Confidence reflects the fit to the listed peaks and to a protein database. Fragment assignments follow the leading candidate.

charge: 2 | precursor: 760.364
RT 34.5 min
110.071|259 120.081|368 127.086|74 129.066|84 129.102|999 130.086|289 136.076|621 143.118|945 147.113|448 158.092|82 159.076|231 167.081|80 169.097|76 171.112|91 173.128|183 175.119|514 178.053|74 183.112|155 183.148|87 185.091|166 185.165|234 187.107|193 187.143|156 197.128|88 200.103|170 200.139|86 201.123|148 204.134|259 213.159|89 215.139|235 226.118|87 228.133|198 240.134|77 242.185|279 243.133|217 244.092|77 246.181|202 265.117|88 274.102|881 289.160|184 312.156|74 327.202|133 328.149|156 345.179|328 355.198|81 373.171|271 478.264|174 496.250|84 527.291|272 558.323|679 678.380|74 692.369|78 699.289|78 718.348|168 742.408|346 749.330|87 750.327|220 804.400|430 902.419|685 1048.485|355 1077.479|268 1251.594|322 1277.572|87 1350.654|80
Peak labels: y1-H2O 129.10, y1-NH3 130.09, y1 147.11, b2 159.08, y2-NH3 187.11, y2 204.13, internal VGA 228.13, b3 274.10, internal VVGA 327.20, internal PSGI 355.20, b4 373.17, y6 558.32, y7 718.35, y8-H2O 902.42, y10 1048.49
Peptide call: TGDVVGAW[Oxidation]C[Carbamidomethyl]PSGIGK
Confidence: 0.70

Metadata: This one is from Phaeodactylum tricornutum. Cells grown in Mf medium, then 3 days iron-deficient ± 1 µM Ga(III)-DFCH; sonication with digitonin, acetone precipitation, trypsin digestion, ZipTip desalting; nanoLC C18 50 cm, 2 h gradient, Q Exactive Plus, HCD Top20 DDA. The sample: material: cells. The protease used was trypsin. Spectra were acquired on Q Exactive Plus.